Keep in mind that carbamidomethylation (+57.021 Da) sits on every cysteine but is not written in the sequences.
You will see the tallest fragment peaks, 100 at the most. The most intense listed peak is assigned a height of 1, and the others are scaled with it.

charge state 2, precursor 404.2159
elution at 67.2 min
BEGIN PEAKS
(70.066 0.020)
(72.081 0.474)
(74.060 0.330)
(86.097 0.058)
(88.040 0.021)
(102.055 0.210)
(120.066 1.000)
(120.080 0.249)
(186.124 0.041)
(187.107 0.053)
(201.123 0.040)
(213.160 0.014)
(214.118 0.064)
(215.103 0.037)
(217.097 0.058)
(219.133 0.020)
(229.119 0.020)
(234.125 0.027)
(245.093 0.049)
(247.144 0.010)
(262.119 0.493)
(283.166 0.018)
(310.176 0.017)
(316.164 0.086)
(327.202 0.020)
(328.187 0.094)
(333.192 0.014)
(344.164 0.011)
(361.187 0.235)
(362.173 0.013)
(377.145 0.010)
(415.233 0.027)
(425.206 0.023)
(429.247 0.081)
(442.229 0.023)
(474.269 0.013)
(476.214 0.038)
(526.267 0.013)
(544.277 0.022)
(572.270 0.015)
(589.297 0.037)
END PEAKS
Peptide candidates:
- FNVLDVT, strong
Mods: none
Chemical formula: C37H58N8O12
Mass error: -0.2 ppm
Intensity explained: 89%
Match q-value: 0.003
From protein: Elongation factor 2 (SMACR_00852, A0A8S9A7J5)
Protein positions: 687-693
Measured neutral mass: 806.417 Da
Termini: one end was not made by the enzyme
Marked peaks: 120.066 y1, 219.133 y2, 262.119 b2, 361.187 b3, 474.269 b4, 589.297 b5, 102.055 y1-H2O, 201.123 y2-H2O, 245.093 b2-NH3, 344.164 b3-NH3, 572.270 b5-NH3, 234.125 a2, 333.192 a3, 186.124 int(NV-CO), 187.107 int(DV-CO), 213.160 int(VL), 214.118 int(NV), 215.103 int(DV), 229.119 int(LD), 327.202 int(NVL), 328.187 int(VLD), 442.229 int(NVLD), 72.081 imm V, 74.060 imm T, 86.097 imm L/I, 88.040 imm D, 120.080 imm F

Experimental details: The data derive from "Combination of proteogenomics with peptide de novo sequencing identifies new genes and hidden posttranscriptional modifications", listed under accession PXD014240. organism=Sordaria macrospora. Conditions of this sample: strain: R19027 (wild type); genotype: wild type; genome: PRJNA391581; material: mycelium; time: 7 days; medium: BMM liquid medium; method: trypsin digestion, pH 8. The protease here was trypsin.